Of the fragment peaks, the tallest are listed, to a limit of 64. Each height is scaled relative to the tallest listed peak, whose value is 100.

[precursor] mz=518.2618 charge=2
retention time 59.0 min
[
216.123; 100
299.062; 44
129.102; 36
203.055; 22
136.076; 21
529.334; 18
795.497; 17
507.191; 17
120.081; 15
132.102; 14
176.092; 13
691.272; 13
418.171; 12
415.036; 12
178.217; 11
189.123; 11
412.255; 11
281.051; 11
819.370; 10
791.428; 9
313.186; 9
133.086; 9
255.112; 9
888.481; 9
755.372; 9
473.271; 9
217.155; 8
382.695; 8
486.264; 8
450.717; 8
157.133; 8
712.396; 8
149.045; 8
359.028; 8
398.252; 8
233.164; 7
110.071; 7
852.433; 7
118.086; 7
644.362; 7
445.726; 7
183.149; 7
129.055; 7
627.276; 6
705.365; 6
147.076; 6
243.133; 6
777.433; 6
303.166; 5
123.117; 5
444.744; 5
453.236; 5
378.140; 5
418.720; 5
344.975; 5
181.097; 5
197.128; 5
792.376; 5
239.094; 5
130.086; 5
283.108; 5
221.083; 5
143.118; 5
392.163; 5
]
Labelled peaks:
529.334 → y5+
507.191 → b4+
120.081 → F immonium
691.272 → b6+
819.370 → b7+
791.428 → y7+
888.481 → y8+
755.372 → b7-CH4SO+
217.155 → y2+
486.264 → precursor-CH4SO++
450.717 → b8-H2O++
118.086 → y1+
644.362 → y6+
627.276 → b6-CH4SO+
444.744 → y8++
181.097 → b2-CH4SO+
392.163 → b3+
First choice: M(ox)PFDPSKVV (0.99)
Chemical formula: C47H74N10O14S | Mass error: -1.6 ppm | Share of listed intensity explained: 23% | Bonds covered: 7 of 8 | Protein match: Filamin-B (FLNB, O75369) | Organism: Homo sapiens | Measured neutral mass: 1034.509 Da | Order not fixed by the main ion series: P5-S6

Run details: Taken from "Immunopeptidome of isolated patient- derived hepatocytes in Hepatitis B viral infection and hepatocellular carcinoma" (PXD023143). The sample is from Homo sapiens. Experimental condition: extract: HLA-I bound peptides (immunoprecipitation). Protease: none. Run on Orbitrap Fusion Lumos, fragmented with HCD.